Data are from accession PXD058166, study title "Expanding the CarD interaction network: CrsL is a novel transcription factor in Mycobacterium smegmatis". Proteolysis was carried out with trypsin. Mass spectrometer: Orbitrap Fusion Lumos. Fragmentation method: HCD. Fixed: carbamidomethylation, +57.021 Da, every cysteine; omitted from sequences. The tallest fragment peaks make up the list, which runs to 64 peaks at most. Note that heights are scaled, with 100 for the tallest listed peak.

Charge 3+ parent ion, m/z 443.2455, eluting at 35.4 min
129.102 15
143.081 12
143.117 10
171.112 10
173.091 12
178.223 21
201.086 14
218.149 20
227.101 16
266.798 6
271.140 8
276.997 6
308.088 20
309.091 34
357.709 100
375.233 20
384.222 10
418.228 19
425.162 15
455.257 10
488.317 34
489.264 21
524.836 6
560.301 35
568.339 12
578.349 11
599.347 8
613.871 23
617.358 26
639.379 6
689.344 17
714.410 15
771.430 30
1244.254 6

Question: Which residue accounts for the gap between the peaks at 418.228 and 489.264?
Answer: The gap comes to 71.036. The residue that fits is alanine (A), residue mass 71.037.

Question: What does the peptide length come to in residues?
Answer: It contains 14 residues.

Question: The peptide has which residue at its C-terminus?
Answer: K, that is, lysine.

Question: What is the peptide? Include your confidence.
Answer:
* QAAILAAEAAAEAK 99%

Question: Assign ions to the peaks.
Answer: y2 +AK (218.149), y4 +AE (418.228), y5 +A (489.264), y6 +A (560.301), y7 +E (689.344), b3 +QAA (271.140), b4 +I (384.222), b6 +LA (568.339), b7 +A (639.379), y1-H2O (129.102)
Likely interfering peptide: LGPELSLR, 2+, precursor 442.76. Ions: b2 (171.112), y3 (375.233), y4 (488.317), y5 (617.358), y6 (714.410), y7 (771.430)